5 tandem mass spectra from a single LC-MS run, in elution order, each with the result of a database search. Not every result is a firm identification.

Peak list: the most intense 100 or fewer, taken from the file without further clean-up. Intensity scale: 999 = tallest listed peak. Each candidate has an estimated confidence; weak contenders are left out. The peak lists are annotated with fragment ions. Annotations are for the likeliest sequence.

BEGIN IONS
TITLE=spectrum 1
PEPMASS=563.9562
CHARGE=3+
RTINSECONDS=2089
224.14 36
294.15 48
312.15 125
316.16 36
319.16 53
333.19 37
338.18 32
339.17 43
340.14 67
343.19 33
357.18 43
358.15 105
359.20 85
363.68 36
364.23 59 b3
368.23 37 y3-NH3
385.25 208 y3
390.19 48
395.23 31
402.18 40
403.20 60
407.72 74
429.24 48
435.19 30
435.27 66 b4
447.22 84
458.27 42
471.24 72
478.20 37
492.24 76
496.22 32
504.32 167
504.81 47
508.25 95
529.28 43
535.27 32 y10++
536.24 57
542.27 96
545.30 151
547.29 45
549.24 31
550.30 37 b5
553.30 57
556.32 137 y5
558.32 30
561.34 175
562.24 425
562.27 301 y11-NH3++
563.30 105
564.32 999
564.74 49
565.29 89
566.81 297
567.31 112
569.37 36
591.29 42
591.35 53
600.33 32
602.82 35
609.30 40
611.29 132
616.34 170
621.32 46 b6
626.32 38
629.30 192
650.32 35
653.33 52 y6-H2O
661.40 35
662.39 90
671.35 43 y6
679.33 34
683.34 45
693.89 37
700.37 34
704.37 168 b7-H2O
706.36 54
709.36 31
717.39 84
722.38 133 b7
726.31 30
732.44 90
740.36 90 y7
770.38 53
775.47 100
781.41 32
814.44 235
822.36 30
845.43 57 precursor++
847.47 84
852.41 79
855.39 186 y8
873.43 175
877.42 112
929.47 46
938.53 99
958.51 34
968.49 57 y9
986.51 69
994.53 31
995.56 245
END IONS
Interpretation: ILHADATLDS[-18.0106]DGNPIR
Est. probability: 60%
Competing matches: ILHADATLDSD[-18.0106]GNPIR (20%); ILHADATLD[-18.0106]SDGNPIR (5%)

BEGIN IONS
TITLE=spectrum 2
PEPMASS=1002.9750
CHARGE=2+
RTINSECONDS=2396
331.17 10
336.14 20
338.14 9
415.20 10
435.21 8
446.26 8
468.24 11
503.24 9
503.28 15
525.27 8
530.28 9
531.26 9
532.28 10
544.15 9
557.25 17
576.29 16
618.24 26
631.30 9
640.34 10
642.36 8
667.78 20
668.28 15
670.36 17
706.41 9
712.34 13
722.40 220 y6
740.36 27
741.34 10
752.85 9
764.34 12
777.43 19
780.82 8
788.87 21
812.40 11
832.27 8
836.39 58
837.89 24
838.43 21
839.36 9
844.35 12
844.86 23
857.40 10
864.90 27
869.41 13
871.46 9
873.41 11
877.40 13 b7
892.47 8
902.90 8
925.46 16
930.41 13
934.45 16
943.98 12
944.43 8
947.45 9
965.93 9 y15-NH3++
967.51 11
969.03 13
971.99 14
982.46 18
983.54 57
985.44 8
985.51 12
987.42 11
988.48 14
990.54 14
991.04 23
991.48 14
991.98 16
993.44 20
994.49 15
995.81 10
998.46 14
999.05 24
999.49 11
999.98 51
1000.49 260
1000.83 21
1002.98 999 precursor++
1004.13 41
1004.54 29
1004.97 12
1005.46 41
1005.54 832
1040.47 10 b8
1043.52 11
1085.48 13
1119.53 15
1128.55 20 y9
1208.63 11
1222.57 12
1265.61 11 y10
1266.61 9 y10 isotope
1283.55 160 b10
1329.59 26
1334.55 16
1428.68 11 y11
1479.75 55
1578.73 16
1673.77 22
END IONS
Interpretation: GPQFFYHYQDPPLHMK
Est. probability: 60%
Competing matches: none

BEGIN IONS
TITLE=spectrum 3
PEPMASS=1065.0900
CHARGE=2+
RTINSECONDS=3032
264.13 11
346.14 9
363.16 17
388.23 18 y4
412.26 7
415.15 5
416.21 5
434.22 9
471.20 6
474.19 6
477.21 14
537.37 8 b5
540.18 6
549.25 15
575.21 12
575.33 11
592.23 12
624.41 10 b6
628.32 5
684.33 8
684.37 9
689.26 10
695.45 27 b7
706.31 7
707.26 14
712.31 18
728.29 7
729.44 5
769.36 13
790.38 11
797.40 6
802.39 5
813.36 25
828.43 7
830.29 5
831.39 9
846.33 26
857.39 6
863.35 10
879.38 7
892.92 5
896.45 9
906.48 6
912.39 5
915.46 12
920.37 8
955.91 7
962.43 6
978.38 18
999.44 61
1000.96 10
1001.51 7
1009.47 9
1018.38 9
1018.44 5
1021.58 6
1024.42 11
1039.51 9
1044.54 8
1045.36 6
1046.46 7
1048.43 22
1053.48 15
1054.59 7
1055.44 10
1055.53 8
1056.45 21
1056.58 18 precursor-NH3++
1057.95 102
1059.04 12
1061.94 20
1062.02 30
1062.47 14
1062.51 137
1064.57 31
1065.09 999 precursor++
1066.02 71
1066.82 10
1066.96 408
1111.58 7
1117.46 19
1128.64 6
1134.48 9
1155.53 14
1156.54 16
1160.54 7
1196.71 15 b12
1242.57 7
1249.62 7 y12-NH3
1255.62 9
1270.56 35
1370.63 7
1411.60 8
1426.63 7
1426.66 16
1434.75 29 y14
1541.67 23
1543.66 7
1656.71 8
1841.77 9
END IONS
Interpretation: KPIVVSAPASVFPYVAN[+0.9840]GGVR
Est. probability: 30%
Competing matches: none

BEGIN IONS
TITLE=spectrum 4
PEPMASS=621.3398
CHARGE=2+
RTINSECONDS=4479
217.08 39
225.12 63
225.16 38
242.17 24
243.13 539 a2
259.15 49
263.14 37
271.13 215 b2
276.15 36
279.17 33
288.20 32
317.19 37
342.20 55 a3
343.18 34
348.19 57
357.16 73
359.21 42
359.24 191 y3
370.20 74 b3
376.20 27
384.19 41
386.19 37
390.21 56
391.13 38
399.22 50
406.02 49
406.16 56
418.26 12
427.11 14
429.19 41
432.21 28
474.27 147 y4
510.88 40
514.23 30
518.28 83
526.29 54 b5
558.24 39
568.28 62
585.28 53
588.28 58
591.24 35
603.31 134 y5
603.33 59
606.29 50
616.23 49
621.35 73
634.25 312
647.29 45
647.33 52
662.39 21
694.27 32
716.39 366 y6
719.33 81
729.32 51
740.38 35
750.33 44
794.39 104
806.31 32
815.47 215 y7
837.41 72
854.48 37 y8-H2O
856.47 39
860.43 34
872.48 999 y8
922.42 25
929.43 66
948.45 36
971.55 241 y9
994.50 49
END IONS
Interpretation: [+42.0106]-DLVGVLEDAIR
Est. probability: 80%
Competing matches: none

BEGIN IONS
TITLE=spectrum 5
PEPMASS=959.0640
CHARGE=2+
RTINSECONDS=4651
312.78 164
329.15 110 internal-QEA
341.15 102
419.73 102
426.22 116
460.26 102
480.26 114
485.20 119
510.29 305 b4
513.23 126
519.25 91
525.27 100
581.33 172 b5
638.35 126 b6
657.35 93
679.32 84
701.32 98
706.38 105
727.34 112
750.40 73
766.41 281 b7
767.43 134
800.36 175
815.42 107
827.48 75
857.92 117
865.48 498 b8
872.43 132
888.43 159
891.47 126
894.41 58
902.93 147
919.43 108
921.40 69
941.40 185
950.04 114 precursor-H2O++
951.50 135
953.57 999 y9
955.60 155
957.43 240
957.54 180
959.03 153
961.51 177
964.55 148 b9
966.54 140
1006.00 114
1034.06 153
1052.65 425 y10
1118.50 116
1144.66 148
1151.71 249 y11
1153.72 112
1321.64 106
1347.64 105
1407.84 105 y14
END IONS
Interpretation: [+26.0157]-ILQEAGQVVPPTLSALVR
Est. probability: 40%
Competing matches: none

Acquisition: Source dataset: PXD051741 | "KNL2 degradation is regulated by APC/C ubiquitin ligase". Sample origin: Arabidopsis thaliana. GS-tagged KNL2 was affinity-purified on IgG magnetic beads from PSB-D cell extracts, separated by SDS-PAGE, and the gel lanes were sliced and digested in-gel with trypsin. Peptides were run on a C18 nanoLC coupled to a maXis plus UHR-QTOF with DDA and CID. Cleavage enzyme: trypsin. Spectra were acquired on maXis.